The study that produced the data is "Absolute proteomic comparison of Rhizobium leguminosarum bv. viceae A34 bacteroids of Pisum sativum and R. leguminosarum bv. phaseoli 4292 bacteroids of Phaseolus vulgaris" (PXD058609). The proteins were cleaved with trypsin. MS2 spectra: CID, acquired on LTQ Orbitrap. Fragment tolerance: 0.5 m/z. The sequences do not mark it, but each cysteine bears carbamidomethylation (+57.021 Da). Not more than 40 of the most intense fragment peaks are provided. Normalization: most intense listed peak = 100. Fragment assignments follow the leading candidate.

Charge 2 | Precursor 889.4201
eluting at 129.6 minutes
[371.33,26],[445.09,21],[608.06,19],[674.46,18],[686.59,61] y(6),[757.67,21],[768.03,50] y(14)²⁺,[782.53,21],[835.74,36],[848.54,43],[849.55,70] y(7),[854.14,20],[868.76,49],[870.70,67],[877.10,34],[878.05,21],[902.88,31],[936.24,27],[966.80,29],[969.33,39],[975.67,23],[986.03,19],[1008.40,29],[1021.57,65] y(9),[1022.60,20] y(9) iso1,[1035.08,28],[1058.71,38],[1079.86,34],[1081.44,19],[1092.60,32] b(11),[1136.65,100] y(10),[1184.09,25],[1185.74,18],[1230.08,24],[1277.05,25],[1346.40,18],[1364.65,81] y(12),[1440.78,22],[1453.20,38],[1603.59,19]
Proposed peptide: DGAAVDIDGDYPETLAR
Estimated confidence: 0.90
Other contenders: -
Modifications: none
Elemental formula: C75H116N20O30
Precursor mass error: +5.1 ppm
Explained intensity: 35%
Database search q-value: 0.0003
Protein match: Phosphonate ABC transporter substrate-binding protein (E0H31_21360, A0A8G2MNJ0)
Organism: Rhizobium leguminosarum
Measured neutral mass: 1776.826 Da
Stretches of unproven order: D1-A3, A4-V5, D6-I7, G9-D10, P12-R17